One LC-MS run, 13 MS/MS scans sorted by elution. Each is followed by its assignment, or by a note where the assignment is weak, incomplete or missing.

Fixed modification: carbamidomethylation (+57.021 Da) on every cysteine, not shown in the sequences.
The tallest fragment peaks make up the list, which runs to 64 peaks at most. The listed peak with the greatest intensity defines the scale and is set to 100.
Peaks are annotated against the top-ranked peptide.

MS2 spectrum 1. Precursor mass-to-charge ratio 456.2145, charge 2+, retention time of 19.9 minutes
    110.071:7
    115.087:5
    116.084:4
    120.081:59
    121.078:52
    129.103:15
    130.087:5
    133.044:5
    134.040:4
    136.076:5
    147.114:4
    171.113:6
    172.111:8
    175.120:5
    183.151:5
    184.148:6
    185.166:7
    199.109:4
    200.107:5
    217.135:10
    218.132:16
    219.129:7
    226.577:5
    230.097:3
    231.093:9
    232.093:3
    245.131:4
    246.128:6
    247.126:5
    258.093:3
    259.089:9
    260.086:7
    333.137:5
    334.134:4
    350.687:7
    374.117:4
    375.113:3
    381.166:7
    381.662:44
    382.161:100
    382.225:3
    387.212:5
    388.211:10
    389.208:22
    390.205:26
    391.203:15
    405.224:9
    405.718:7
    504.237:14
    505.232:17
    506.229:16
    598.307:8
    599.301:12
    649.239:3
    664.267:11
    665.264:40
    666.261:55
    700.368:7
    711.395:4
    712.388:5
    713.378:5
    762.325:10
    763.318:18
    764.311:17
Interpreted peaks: no assignments
Call: unassigned
Neutral mass: 910.414 Da

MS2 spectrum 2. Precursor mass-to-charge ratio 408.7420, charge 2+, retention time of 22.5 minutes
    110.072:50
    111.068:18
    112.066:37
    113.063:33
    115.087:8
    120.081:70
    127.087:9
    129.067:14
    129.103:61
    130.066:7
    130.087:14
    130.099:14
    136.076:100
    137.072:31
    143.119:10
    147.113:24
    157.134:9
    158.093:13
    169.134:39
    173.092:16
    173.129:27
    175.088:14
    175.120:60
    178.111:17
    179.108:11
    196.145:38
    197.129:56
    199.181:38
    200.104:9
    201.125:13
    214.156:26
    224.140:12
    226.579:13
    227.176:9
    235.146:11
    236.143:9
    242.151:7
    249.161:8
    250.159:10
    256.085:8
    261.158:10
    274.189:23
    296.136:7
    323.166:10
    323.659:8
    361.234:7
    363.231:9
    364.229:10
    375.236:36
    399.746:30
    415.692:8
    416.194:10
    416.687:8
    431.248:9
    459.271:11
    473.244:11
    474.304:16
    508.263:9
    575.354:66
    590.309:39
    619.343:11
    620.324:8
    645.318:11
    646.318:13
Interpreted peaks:
175.120	y1
590.309	y6
199.181	a2
158.093	y1-NH3
459.271	y5
227.176	b2
Call: IIMAAAAR, probability 0.40; or something else, probability 0.60
Neutral mass: 815.469 Da

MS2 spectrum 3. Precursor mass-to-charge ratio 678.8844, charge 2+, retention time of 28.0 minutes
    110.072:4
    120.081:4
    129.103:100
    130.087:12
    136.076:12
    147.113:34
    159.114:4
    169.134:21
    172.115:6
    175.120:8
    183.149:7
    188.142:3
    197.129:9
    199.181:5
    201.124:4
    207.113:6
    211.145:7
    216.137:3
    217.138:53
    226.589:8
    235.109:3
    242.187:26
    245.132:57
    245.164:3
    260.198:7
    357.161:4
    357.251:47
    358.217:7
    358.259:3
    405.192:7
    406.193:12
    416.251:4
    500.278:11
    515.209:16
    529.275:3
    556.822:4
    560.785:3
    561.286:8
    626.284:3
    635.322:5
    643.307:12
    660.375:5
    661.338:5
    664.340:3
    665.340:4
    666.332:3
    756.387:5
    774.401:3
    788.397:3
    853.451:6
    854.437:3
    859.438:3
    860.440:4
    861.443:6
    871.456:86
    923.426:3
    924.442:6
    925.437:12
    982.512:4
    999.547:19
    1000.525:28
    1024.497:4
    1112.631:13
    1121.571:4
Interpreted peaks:
129.103	y1-H2O
871.456	y8
245.132	b2
217.138	a2
357.251	y3
147.113	y1
1000.525	b9
242.187	y2-H2O
999.547	y9
515.209	internal PNSTD
1112.631	y10
130.087	y1-NH3
500.278	y9++
260.198	y2
211.145	internal PL
183.149	internal PL-CO
358.217	b3
853.451	y8-H2O
756.387	y7-H2O
556.822	y10++
982.512	b9-H2O
774.401	y7
Call: MLIKPNSTDPLK, probability 0.99
Explained intensity: 70%; Neutral mass: 1355.754 Da; Order taken from the database: M1-L2, N6-D9

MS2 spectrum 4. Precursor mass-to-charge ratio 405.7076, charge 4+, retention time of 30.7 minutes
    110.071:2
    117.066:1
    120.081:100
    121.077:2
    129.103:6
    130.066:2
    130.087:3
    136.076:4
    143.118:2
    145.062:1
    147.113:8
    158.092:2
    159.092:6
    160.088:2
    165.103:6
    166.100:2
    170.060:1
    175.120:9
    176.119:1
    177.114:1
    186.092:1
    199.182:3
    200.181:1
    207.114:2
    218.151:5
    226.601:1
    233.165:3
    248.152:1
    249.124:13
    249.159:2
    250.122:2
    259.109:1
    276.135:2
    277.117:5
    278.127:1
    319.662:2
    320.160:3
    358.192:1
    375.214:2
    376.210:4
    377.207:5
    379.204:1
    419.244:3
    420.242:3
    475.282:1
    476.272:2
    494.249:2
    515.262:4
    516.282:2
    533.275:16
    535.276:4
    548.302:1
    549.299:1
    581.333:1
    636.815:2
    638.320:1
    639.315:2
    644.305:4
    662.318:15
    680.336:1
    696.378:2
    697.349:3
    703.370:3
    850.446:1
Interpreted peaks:
120.081	imm(F)
147.113	y1
129.103	y1-H2O
130.087	y1-NH3
703.370	y6
233.165	a2
110.071	imm(H)
494.249	y8++
636.815	y11++
680.336	y12++
850.446	y7
145.062	internal SG
117.066	internal SG-CO
Call: IFSGDIHFPDKTDK, probability 0.90
Explained intensity: 45%; Source protein: DNA-directed RNA polymerase subunit beta'' (rpoC2, P56764); Neutral mass: 1618.801 Da; Order taken from the database: I1-F2, G4-I6, P9-D13

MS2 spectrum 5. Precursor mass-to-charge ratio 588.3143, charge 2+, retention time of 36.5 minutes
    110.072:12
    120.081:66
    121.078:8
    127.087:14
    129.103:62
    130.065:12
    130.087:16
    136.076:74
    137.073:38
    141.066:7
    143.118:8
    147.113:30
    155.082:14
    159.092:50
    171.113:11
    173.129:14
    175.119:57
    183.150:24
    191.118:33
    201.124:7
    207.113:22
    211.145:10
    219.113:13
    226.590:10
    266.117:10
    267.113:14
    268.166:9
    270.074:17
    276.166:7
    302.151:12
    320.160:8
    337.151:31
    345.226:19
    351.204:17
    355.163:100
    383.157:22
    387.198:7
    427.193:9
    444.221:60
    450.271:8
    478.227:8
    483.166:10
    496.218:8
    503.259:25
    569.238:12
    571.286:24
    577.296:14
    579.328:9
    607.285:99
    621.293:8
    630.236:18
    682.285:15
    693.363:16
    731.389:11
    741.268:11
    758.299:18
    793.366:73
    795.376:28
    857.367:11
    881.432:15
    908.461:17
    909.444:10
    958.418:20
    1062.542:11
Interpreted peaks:
129.103	y1-H2O
147.113	y1
795.376	y6
503.259	y8++
908.461	y7
130.087	y1-NH3
682.285	y5
171.113	b2
1062.542	y9
268.166	b3
143.118	a2
Call: IGPLLM[+15.9949]QMEK, probability 0.45; or IGPLLMQM[+15.9949]EK, probability 0.45
Neutral mass: 1174.614 Da

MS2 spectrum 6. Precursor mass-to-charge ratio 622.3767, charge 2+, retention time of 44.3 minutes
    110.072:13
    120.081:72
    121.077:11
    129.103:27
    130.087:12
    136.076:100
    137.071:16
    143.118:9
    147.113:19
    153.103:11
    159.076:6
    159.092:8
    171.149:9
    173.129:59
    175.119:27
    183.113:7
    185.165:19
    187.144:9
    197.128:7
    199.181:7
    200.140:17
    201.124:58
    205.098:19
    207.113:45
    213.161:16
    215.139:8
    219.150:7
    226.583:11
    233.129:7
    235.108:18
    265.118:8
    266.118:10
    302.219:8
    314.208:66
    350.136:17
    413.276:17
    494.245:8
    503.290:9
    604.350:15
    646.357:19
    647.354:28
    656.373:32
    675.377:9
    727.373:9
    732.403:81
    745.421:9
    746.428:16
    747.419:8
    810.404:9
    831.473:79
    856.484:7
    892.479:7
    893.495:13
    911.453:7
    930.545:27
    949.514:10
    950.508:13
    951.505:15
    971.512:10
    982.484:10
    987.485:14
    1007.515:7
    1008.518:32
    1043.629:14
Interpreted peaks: no assignments
Call: unknown
Neutral mass: 1242.739 Da

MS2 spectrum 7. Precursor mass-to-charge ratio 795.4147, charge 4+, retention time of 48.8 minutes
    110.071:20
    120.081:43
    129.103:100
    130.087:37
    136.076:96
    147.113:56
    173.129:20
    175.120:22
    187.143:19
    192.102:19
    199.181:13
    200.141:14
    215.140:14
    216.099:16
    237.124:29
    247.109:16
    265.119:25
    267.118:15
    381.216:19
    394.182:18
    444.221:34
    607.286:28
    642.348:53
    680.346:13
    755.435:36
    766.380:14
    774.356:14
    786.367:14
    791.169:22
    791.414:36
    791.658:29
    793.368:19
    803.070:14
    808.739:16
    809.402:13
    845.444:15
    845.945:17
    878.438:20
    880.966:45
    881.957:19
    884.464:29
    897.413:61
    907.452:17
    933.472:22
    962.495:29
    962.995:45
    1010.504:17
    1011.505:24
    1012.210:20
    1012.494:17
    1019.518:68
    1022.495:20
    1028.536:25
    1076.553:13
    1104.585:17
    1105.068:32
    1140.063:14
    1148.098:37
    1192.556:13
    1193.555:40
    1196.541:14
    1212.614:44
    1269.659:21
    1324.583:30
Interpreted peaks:
129.103	y1-H2O
136.076	imm(Y)
1019.518	y18++
147.113	y1
642.348	b6
880.966	y16++
962.995	y17++ M+1
1212.614	y22++
130.087	y1-NH3
1148.098	y21++
755.435	b7
791.414	precursor-NH3++++ M+1
962.495	y17++
884.464	b8
1028.536	b10
1011.505	b28+++
791.169	precursor-NH3++++
933.472	b26+++
381.216	y3
845.945	y15++ M+1
1104.585	y20++
1010.504	b10-H2O
808.739	y22+++
845.444	y15++
200.141	b2
Call: KAEEALIESGLNYAIVRPGGMERPTDAYK, probability 0.90
Explained intensity: 52%; Neutral mass: 3177.630 Da; Order taken from the database: K1-A2, E3-L6, I15-D26, A27-Y28

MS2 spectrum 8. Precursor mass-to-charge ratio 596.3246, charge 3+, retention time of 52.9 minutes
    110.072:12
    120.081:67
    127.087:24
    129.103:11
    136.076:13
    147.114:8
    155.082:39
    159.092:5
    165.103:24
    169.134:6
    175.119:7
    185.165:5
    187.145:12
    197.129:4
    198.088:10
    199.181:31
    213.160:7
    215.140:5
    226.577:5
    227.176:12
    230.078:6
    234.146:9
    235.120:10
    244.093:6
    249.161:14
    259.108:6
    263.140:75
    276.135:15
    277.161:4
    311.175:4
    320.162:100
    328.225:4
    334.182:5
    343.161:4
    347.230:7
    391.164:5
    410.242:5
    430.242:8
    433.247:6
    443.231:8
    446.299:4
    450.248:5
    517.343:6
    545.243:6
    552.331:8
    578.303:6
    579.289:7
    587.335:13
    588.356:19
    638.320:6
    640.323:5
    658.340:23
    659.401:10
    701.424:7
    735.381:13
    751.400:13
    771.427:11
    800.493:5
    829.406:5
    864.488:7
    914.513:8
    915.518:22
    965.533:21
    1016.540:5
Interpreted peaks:
120.081	imm(F)
658.340	b5
136.076	imm(Y)
110.072	imm(H)
771.427	b6
129.103	y1-H2O
659.401	y7
235.120	b2
234.146	y2
147.114	y1
443.231	b8++
347.230	y3
230.078	internal GGD
517.343	y5
215.140	y4-NH3++
1016.540	y11
640.323	b5-H2O
343.161	internal LGGD
446.299	y4
Call: HPYFLLGGDQAAAVLSK, probability 0.99
Explained intensity: 27%; Neutral mass: 1785.952 Da; Order taken from the database: H1-P2, Y3-L5, D9-Q10
Probable co-eluting peptide: LLTLINDVYK/2 at m/z 596.35, with b2 227.176, b3 328.225, y5 638.320, y6 751.400, y7 864.488, y8 965.533

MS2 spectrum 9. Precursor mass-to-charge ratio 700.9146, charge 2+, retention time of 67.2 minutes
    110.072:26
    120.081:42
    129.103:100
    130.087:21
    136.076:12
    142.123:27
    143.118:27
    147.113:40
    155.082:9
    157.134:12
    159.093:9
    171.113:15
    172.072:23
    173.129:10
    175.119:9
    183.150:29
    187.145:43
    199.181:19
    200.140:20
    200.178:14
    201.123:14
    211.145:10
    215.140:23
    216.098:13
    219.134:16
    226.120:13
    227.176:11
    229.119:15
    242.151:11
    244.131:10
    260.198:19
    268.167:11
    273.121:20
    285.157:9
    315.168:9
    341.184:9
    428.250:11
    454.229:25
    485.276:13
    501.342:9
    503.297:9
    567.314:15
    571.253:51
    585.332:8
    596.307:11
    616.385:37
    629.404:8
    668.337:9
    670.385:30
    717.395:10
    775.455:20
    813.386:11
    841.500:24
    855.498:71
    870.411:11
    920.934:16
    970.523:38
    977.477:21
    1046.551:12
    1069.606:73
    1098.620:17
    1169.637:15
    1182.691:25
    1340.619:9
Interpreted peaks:
1069.606	b10
120.081	imm(F)
616.385	b5
670.385	y7-H2O
454.229	internal PGAID
1182.691	b11
841.500	b8
219.134	y2
567.314	internal PGAIDI
201.123	y2-H2O
226.120	internal PGA
242.151	internal GAI
268.167	internal LPG
503.297	b4
Call: KFQVLPGAIDIIS, probability 0.90
Explained intensity: 26%; Source protein: Sphingoid long-chain bases kinase 2, mitochondrial (LCKB2, O82359); Neutral mass: 1399.815 Da; Order taken from the database: K1-V4, P6-A8, I9-D10, I12-S13
Probable co-eluting peptide: ITNGLDFEDKLHPGGPFDPLGLAKDPEQGALLK/5 at m/z 701.37, with y1 147.113, b2 215.140, y2 260.198, y5 501.342, y6 629.404, y8 855.498, y9 970.523, y10 1098.620

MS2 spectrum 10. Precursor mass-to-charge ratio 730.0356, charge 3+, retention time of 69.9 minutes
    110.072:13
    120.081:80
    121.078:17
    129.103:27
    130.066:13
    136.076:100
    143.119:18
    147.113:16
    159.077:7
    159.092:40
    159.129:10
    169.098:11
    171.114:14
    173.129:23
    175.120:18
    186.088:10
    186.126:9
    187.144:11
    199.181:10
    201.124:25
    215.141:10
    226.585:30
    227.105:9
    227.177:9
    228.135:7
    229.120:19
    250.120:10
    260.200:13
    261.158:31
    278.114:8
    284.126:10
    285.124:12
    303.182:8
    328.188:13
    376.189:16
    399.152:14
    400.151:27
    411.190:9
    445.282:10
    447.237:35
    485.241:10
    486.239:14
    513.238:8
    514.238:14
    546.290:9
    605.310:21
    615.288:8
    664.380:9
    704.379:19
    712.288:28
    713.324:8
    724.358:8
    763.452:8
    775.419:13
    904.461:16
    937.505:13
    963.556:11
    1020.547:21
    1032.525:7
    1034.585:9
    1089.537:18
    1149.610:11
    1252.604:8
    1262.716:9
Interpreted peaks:
136.076	imm(Y)
120.081	imm(F)
129.103	y1-H2O
201.124	a2
605.310	y6
229.120	b2
704.379	y7
1089.537	y11
376.189	b3
147.113	y1
904.461	y9
775.419	y8
260.200	y2
445.282	y5
186.088	internal GAG
546.290	b5
1252.604	y12
724.358	precursor-NH3+++
1032.525	y10
Call: LDFIGINYYGQEAVCGAGLK, probability 0.99
Explained intensity: 41%; Neutral mass: 2187.085 Da; Order taken from the database: L1-D2, I4-G5, I6-Y8, G16-G18

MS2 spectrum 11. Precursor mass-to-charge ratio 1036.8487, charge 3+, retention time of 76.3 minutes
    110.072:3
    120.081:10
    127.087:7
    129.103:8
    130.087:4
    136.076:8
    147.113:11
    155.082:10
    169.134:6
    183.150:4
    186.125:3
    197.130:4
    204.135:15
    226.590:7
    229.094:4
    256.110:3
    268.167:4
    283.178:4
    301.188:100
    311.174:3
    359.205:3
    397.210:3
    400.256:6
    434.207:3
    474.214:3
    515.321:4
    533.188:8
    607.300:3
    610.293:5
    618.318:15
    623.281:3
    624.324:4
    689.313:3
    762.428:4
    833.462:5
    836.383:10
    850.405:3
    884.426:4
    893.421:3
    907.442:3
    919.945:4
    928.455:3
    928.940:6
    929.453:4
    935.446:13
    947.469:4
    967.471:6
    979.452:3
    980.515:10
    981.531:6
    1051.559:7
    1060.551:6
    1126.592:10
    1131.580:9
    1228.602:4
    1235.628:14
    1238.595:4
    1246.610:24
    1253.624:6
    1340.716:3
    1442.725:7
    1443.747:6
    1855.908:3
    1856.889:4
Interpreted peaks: no assignments
Call: no confident match
Neutral mass: 3107.524 Da

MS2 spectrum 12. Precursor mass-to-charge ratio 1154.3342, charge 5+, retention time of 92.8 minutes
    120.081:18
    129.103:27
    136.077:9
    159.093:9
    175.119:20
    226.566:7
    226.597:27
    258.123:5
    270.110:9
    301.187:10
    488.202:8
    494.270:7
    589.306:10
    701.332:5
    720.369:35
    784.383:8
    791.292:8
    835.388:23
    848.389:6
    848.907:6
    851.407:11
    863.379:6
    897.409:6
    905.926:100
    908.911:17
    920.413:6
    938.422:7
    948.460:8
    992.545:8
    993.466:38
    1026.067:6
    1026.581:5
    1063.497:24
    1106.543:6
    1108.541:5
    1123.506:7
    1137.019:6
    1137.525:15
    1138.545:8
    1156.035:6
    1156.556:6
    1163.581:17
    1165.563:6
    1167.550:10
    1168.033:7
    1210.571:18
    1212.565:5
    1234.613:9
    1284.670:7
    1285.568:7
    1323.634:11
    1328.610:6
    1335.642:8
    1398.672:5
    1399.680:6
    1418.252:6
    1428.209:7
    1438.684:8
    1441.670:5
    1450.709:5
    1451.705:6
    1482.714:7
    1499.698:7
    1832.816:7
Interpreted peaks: no assignments
Call: no peptide assigned
Neutral mass: 5766.635 Da

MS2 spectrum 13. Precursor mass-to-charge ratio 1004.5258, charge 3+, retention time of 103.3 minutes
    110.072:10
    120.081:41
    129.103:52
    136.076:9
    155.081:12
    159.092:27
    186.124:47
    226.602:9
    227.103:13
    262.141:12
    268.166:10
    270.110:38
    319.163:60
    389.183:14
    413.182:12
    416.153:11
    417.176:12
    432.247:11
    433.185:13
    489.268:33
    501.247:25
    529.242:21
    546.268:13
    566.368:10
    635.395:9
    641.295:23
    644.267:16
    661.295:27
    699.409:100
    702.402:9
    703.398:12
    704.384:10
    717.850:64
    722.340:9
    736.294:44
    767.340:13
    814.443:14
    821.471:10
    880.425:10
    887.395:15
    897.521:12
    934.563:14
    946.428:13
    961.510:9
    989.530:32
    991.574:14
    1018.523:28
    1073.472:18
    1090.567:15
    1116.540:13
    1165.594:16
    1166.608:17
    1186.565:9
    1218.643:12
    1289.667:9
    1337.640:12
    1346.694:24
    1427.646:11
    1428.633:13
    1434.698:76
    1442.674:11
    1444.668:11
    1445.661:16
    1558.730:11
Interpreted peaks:
120.081	imm(F)
989.530	y7
159.092	imm(W)
1346.694	y11
1090.567	y8
934.563	b8
991.574	b9
1218.643	y9
821.471	b7
110.072	imm(H)
880.425	y15-NH3++
635.395	b6
961.510	b18++
136.076	imm(Y)
1289.667	y10
Call: IASHLLWLGPFMADIGAQTPFFYIFR, probability 0.90
Explained intensity: 19%; Source protein: NAD(P)H-quinone oxidoreductase subunit H, chloroplastic (ndhH, P56753); Neutral mass: 3010.556 Da; Order taken from the database: I1-L6, P10-I15, P20-R26

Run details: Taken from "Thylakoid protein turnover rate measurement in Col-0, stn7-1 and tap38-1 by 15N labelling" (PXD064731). The sample analysed here came from Arabidopsis thaliana. Enzyme: trypsin. Recorded with HCD fragmentation (instrument: Orbitrap Exploris 240).